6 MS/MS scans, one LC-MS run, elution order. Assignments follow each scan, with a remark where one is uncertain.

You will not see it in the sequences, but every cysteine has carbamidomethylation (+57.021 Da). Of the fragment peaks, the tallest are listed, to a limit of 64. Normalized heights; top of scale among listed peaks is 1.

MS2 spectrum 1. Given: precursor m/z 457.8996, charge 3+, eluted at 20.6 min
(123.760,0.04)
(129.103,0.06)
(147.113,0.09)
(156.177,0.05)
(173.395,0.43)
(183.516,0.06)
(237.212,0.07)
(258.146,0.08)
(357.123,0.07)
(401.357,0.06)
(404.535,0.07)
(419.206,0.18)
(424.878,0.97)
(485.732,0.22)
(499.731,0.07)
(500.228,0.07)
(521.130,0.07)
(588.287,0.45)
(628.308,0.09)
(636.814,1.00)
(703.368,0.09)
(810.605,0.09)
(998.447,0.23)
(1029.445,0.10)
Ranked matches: no peptide assigned
Measured neutral mass: 1370.677 Da

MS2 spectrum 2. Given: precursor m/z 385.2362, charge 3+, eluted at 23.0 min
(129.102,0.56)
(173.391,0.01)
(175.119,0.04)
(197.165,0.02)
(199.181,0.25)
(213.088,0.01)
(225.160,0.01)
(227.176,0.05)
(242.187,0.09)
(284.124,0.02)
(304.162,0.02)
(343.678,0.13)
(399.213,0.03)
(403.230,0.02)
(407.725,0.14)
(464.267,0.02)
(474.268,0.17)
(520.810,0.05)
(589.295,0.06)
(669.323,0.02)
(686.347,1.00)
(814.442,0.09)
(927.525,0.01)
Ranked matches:
1. LVTDLTKVHK	possible
Measured neutral mass: 1152.687 Da
Fragment annotation:
129.102	y1-H2O
520.810	y9++

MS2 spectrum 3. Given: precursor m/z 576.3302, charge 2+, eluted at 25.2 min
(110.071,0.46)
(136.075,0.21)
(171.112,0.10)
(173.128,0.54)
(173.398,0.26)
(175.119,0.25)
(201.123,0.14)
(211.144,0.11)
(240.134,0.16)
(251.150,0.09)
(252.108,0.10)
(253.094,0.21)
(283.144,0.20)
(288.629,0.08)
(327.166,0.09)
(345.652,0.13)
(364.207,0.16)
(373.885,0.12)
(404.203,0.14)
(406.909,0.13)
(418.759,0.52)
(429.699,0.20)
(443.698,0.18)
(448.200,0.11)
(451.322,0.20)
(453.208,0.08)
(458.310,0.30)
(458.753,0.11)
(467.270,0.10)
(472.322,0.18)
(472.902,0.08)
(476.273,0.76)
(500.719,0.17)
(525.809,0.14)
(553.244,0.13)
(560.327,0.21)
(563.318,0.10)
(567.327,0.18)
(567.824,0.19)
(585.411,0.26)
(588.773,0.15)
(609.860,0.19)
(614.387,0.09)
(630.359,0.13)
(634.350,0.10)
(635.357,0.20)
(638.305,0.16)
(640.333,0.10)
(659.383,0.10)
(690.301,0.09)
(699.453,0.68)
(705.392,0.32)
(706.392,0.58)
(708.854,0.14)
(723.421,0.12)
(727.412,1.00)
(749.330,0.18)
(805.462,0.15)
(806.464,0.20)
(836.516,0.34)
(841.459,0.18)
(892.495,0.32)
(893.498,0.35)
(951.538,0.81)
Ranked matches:
1. TVDHNLALLR	confident
Mods: none
Formula: C50H86N16O15
Mass error: -0.0 ppm
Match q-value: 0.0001
Protein's organism: Ferrimicrobium acidiphilum
Measured neutral mass: 1150.646 Da
Residues the ladder does not order: A7-L9
Fragment annotation:
110.071	imm. H
173.128	a2
175.119	y1
201.123	b2
418.759	y7++
453.208	b4
467.270	y8-H2O++
472.322	y4
476.273	y8++
525.809	y9++
567.327	prec-H2O++
567.824	prec-NH3++
585.411	y5
699.453	y6
836.516	y7
951.538	y8

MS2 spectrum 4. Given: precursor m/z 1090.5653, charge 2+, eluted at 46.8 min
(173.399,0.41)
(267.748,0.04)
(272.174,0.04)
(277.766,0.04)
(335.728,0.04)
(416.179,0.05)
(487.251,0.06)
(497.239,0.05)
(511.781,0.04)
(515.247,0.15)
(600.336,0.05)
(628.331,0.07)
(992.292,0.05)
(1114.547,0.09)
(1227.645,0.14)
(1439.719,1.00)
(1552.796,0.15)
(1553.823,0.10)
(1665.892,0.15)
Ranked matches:
1. SGVDGVIIPDLPIEEVGEWR	probable
Mods: none
Formula: C98H154N24O32
Mass error: -0.0 ppm
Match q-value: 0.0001
Protein's organism: Ferrimicrobium acidiphilum
Measured neutral mass: 2179.116 Da
Residues the ladder does not order: S1-G5, P9-D10, P12-R20
Fragment annotation:
416.179	b5
487.251	a6
497.239	b6-H2O
515.247	b6
600.336	a7
628.331	b7
1114.547	y9
1227.645	y10
1439.719	y12
1552.796	y13
1665.892	y14

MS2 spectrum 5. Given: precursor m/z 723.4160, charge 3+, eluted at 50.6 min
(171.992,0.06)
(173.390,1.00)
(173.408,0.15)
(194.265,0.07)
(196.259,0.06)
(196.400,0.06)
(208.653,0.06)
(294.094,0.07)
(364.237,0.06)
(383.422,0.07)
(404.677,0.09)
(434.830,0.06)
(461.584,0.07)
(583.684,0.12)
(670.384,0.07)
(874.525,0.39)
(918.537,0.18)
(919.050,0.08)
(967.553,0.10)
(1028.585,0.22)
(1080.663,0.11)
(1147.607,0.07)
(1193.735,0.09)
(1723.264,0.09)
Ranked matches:
1. LGYSPSVSLALIESLAHLVAK	possible
Measured neutral mass: 2167.226 Da
Fragment annotation:
874.525	y17++
967.553	y9
1193.735	y11

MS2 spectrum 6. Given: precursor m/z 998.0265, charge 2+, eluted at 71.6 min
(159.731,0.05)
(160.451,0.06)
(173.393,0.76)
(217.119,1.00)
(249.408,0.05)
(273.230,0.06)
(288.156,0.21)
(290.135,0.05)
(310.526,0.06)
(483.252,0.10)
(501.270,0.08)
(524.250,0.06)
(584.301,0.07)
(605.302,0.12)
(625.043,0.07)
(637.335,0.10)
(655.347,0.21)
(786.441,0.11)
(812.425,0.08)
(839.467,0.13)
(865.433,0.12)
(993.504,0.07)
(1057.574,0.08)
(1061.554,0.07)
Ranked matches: none found
Measured neutral mass: 1994.038 Da

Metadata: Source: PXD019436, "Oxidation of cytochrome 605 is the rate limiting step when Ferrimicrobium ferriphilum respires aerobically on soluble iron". Sample origin: Ferrimicrobium acidiphilum DSM 19497. Sample details: run type: fraction series; strain: DSM 19497; material: cells; fraction: basic reverse phase fraction 09. Proteins were cut into peptides with trypsin. MS2 spectra: HCD, acquired on Orbitrap Fusion.